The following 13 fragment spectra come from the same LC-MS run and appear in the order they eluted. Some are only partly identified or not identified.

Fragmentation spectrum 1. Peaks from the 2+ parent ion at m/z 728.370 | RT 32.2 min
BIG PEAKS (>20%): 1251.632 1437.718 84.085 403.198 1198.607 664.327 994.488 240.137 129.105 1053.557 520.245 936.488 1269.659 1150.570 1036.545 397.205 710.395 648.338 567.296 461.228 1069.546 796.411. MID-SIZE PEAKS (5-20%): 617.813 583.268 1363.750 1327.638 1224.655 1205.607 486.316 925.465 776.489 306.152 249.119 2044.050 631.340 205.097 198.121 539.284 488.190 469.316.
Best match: KEFDKKYNPTW
Estimated confidence: confident
Alternatives: -
Precursor neutral mass: 1454.725 Da
Order not fixed by the main ion series: F3-D4, K6-N8
Interpreted peaks: 1251.632 b10, 403.198 y3, 1198.607 y9, 664.327 y10 2+, 240.137 b2-H2O, 1053.557 b8, 520.245 b4, 936.488 y7, 1150.570 b9, 648.338 b5, 567.296 b9-NH3 2+, 617.813 b10-NH3 2+, 1327.638 y10, 205.097 y1

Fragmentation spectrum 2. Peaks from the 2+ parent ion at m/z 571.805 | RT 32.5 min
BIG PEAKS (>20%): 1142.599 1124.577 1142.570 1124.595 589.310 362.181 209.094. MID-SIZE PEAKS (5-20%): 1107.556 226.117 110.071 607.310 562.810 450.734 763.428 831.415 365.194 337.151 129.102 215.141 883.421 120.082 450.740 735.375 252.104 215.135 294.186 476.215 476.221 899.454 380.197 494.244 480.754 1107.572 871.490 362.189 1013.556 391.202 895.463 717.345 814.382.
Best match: EIHNLQNKF
Estimated confidence: confident
Alternatives: -
Precursor neutral mass: 1141.595 Da
Order not fixed by the main ion series: K8-F9
Interpreted peaks: 1142.599 precursor, 589.310 b5-H2O, 362.181 b3-H2O, 110.071 imm H, 607.310 b5, 831.415 b7-H2O, 365.194 internal-IHN, 215.141 a2, 120.082 imm F, 450.740 y7 2+, 735.375 b6, 294.186 y2, 476.221 b4-H2O, 380.197 b3, 494.244 b4, 480.754 b8-NH3 2+, 1013.556 y8, 391.202 y3-NH3

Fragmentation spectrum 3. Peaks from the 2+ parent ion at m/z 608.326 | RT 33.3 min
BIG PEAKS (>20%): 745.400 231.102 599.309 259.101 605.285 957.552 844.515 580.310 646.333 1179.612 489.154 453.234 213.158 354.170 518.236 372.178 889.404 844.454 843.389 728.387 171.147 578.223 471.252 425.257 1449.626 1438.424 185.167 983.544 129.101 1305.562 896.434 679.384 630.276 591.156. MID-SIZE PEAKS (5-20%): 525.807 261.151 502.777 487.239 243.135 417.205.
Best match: EEIVVKNTHF
Estimated confidence: confident
Alternatives: -
Precursor neutral mass: 1214.637 Da
Order not fixed by the main ion series: N7-F10
Interpreted peaks: 745.400 y6, 231.102 a2, 599.309 precursor-H2O 2+, 957.552 y8, 646.333 y5, 453.234 b4-H2O, 213.158 internal-IV, 354.170 b3-H2O, 518.236 y4, 372.178 b3, 471.252 b4, 185.167 internal-IV-CO, 243.135 internal-EI

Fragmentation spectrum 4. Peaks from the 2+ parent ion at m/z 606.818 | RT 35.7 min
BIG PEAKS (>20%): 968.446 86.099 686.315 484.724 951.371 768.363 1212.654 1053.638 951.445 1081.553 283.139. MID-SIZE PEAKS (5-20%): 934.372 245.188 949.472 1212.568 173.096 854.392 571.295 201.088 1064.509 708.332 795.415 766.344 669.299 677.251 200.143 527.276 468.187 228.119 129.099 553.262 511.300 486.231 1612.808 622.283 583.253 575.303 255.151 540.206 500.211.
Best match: AEKNQDPANIL
Estimated confidence: confident
Alternatives: -
Precursor neutral mass: 1211.621 Da
Order not fixed by the main ion series: K3-D6, P7-A8
Interpreted peaks: 968.446 b9, 86.099 imm L/I, 686.315 b6, 484.724 b9 2+, 283.139 internal-PAN, 245.188 y2, 854.392 b8, 571.295 y10 2+, 201.088 b2, 1064.509 b10-NH3, 766.344 b7-NH3, 553.262 b5-H2O, 486.231 internal-KNQD

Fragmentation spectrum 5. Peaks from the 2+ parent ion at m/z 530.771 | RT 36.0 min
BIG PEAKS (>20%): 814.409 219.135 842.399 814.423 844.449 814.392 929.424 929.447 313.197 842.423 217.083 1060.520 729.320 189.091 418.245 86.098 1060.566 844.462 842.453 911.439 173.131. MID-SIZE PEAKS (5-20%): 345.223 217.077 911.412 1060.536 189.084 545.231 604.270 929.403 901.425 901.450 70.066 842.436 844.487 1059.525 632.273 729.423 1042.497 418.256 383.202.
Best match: SEDGRSPISI
Estimated confidence: confident
Alternatives: -
Precursor neutral mass: 1059.527 Da
Order not fixed by the main ion series: S1-E2, G4-R5
Interpreted peaks: 814.409 a8, 219.135 y2, 842.399 b8, 844.449 y8, 929.424 b9, 217.083 b2, 1060.520 precursor, 729.320 b7, 86.098 imm L/I, 911.412 b9-H2O, 189.084 a2, 545.231 b5, 604.270 a6, 70.066 imm P, 632.273 b6, 729.423 y7

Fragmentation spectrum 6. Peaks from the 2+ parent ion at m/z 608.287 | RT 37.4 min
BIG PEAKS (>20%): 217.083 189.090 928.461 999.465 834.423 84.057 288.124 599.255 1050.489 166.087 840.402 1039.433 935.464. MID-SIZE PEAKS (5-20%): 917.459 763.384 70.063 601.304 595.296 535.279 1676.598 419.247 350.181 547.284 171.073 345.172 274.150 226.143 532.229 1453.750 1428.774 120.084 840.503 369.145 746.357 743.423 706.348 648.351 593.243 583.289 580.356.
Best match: SEAPAHLQTDF
Estimated confidence: confident
Alternatives: -
Precursor neutral mass: 1214.559 Da
Order not fixed by the main ion series: S1-E2, P4-L7
Interpreted peaks: 217.083 b2, 189.090 a2, 928.461 y8, 834.423 b8, 288.124 b3, 1050.489 b10, 166.087 y1, 935.464 b9, 917.459 b9-H2O, 70.063 imm P, 120.084 imm F, 706.348 b7, 648.351 internal-PAHLQT

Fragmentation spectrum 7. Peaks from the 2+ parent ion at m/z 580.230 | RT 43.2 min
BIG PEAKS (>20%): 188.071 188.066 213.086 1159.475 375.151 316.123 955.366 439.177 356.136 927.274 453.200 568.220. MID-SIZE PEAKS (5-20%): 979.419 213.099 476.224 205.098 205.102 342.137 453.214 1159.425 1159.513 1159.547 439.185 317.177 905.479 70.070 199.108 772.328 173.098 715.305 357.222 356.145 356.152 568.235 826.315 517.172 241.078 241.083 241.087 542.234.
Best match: EEEPDPEEW
Estimated confidence: fairly confident
Alternatives: -
Precursor neutral mass: 1158.445 Da
Order not fixed by the main ion series: P4-E7
Interpreted peaks: 316.123 y2-H2O, 955.366 b8, 205.098 y1, 772.328 y6, 826.315 b7, 241.083 b2-H2O, 542.234 y4-H2O

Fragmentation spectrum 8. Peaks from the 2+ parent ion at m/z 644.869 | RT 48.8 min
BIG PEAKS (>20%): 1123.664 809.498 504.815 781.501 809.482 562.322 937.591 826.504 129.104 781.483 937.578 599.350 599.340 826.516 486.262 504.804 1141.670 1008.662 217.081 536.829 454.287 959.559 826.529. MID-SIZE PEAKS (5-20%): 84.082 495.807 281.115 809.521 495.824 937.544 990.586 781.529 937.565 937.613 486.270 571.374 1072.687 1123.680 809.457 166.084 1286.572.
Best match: SEIRLPLKADF
Estimated confidence: confident
Alternatives: -
Precursor neutral mass: 1287.723 Da
Order not fixed by the main ion series: S1-E2, P6-L7
Interpreted peaks: 1123.664 b10, 504.815 b9 2+, 809.482 b7, 562.322 b10 2+, 937.578 b8, 599.350 b5, 217.081 b2, 536.829 y9 2+, 959.559 y8, 84.082 imm K-NH3, 495.807 b9-H2O 2+, 281.115 y2, 486.270 b4, 166.084 y1

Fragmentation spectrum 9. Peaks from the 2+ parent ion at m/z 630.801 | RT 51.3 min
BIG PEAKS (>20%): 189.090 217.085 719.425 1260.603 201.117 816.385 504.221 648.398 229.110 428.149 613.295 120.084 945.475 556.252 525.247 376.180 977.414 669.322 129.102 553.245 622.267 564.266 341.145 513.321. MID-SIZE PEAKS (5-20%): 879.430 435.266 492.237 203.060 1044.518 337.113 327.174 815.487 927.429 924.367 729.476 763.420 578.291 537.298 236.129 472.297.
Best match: SEVEFLKM(+15.99)DF
Estimated confidence: confident
Alternatives: -
Precursor neutral mass: 1259.587 Da
Order not fixed by the main ion series: S1-E2, V3-E4, M8-F10
Interpreted peaks: 189.090 a2, 217.085 b2, 816.385 y6, 428.149 y3, 120.084 imm F, 556.252 y4, 669.322 y5, 1044.518 y8, 927.429 y7-H2O

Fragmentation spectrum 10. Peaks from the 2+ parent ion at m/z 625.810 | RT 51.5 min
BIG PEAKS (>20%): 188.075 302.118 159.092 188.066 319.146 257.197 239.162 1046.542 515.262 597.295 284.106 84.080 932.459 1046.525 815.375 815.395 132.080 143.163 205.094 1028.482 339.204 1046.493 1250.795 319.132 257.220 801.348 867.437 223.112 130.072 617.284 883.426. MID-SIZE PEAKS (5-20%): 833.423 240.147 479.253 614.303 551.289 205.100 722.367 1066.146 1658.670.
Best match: EEEKVAFVNW
Estimated confidence: tentative
Alternatives: -
Precursor neutral mass: 1249.605 Da
Interpreted peaks: 302.118 y2-NH3, 159.092 imm W, 319.146 y2, 597.295 b5-H2O, 84.080 imm K-NH3, 932.459 b8, 1046.525 b9, 815.395 b7-H2O, 617.284 precursor-NH3 2+, 205.100 y1

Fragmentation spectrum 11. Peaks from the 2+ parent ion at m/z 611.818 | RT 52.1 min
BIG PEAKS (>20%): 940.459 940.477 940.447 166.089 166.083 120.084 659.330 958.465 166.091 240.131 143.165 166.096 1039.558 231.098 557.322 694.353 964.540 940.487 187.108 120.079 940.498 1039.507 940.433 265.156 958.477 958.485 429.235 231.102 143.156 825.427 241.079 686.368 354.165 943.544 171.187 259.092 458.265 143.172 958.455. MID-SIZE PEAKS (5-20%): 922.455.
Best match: EELEKTLDVF
Estimated confidence: fairly confident
Alternatives: -
Precursor neutral mass: 1221.621 Da
Order not fixed by the main ion series: L3-D8
Interpreted peaks: 940.459 b8-H2O, 166.089 y1, 231.098 a2, 964.540 y8, 120.079 imm F, 265.156 y2, 958.477 b8, 429.235 internal-TLDV, 354.165 b3-H2O, 259.092 b2, 458.265 internal-KTLD

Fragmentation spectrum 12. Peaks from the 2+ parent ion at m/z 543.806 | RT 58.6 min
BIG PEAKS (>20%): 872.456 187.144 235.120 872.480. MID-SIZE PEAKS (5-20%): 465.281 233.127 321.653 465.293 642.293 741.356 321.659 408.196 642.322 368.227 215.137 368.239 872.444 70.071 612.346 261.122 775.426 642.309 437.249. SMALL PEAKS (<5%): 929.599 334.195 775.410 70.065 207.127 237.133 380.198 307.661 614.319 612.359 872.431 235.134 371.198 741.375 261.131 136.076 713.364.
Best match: TLPYFPHVL
Estimated confidence: confident
Alternatives: -
Precursor neutral mass: 1085.597 Da
Order not fixed by the main ion series: T1-L2, H7-L9
Interpreted peaks: 872.456 y7, 187.144 a2, 465.281 y4, 233.127 internal-PY-CO, 368.227 y3, 215.137 b2, 612.346 y5, 261.122 internal-PY, 775.410 y6, 70.065 imm P, 237.133 internal-HV, 136.076 imm Y

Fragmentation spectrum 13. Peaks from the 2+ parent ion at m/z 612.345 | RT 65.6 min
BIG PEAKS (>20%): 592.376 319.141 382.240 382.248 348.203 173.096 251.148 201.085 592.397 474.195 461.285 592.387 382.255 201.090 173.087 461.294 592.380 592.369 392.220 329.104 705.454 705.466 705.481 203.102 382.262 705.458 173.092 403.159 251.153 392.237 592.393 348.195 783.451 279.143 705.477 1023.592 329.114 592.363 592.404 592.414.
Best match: AENGFLPIHLL
Estimated confidence: fairly confident
Alternatives: -
Precursor neutral mass: 1222.675 Da
Order not fixed by the main ion series: A1-E2, N3-F5, P7-I8, H9-L11
Interpreted peaks: 382.248 y3, 201.085 b2, 592.380 y5, 705.466 y6, 173.092 a2, 1023.592 y9

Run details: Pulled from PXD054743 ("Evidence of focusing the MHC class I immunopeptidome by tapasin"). The biological material was derived from Homo sapiens. Conditions of this sample: strain: LCL 721.220; material: B-lymphoblast cell line; genotype: HLA-B*44:05 with tapasin; extract: MHC class I immunoaffinity purified peptides, acid eluted; fraction: 4. The peptides were measured without protease digestion. Instrument of acquisition: TripleTOF 5600.